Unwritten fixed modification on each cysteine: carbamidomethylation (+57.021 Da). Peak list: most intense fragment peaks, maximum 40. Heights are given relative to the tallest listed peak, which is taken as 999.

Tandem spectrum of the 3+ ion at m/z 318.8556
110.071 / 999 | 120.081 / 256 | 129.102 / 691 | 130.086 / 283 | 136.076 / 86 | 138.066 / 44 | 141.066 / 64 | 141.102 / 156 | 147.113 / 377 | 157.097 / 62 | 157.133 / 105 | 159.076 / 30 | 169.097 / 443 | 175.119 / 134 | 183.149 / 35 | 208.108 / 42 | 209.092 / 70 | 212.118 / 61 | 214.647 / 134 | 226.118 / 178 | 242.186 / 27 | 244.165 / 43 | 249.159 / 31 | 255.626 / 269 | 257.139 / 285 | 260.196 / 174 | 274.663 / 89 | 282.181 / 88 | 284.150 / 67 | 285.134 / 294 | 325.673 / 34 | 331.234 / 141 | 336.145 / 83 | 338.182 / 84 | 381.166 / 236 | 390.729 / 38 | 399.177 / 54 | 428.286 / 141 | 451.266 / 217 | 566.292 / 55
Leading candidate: HFNKPAIK (confident)
Modified residues: none; Precursor mass error: +0.3 ppm; Explained intensity: 75%; From protein: Fructose-1,6-bisphosphate aldolase (cbbA, Q8VW88); Protein positions: 303-310; Neutral mass: 953.545 Da
What each peak is:
ion	m/z
y1	147.113
y2	260.196
y3	331.234
y4	428.286
y4^2+	214.647
b2	285.134
b3	399.177
y1-H2O	129.102
y1-NH3	130.086
y2-H2O	242.186
b3-H2O	381.166
b4-NH3^2+	255.626
a2	257.139
internal-PA-CO	141.102
internal-PA	169.097
internal-PAI	282.181
imm(H)	110.071
imm(F)	120.081

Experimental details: Taxonomy: Synechococcus elongatus PCC 7942 = FACHB-805. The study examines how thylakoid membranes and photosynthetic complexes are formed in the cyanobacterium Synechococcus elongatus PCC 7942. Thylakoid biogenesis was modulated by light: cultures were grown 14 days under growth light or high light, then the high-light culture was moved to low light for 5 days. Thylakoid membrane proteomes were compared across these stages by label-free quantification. The proteins had been digested by trypsin. MS/MS acquired on Q Exactive.